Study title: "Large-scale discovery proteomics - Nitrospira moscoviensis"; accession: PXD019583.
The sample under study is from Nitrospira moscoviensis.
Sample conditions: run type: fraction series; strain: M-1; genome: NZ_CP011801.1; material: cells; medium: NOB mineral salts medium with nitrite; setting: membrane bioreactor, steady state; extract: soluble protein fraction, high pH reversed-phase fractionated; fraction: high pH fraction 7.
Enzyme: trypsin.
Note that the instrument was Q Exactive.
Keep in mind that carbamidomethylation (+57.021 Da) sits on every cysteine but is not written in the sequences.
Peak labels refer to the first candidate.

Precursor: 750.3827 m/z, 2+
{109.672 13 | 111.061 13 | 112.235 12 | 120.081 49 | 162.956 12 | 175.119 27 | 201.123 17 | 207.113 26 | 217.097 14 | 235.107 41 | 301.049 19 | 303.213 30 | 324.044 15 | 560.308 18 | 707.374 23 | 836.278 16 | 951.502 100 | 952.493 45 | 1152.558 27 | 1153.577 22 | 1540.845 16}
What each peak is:
ion	m/z
y1	175.119
y2	303.213
y5	560.308
y6	707.374
y8	951.502
b2	235.107
b2-H2O	217.097
a2	207.113
int. SI	201.123
imm(F)	120.081
Peptide candidates:
1. FSISNPFFGAEKR (0.99)
Modified residues: none; Elemental formula: C70H102N18O19; Calculated mass: 1498.7569 Da; Precursor neutral mass: 1498.751 Da; Order taken from the database: F1-S2, I3-N5, P6-F7, G9-E11